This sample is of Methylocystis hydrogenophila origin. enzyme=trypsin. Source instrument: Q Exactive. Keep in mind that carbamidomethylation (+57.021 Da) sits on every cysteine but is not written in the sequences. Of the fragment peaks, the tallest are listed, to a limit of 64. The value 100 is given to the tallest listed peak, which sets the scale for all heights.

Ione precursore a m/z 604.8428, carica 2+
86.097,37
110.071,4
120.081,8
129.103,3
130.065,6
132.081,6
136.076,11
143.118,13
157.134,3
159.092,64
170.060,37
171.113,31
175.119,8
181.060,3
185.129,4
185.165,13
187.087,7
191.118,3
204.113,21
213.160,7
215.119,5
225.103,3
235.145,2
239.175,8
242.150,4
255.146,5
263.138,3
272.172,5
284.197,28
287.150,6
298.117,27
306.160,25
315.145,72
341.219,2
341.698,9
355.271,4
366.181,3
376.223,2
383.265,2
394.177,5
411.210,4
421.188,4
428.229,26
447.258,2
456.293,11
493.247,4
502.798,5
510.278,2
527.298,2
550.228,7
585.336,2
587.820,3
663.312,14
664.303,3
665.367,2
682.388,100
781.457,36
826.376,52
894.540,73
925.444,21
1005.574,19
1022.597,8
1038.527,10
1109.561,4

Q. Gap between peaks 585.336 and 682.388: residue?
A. Difference 97.052, in line with proline (P) (residue mass 97.053).

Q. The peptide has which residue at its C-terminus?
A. Arginine (R).

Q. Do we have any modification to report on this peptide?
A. No modifications to list.

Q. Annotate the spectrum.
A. 175.119 is y1 | 272.172 is y2 | 456.293 is y4 | 585.336 is y5 | 682.388 is y6 | 341.698 is y6 2+ | 781.457 is y7 | 894.540 is y8 | 1022.597 is y9 | 315.145 is b2 | 428.229 is b3 | 527.298 is b4 | 255.146 is y2-NH3 | 665.367 is y6-NH3 | 1005.574 is y9-NH3 | 502.798 is y9-H2O 2+ | 298.117 is b2-NH3 | 287.150 is a2 | 157.134 is AL-CO internal | 185.129 is AL internal | 185.165 is IV-CO internal | 213.160 is IV internal | 242.150 is QI internal | 341.219 is QIV internal | 86.097 is immonium L/I | 159.092 is immonium W

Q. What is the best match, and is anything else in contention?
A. WQIVPEALPR (0.99)

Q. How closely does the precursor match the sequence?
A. Theory gives m/z 604.8429; the error is then -0.2 ppm.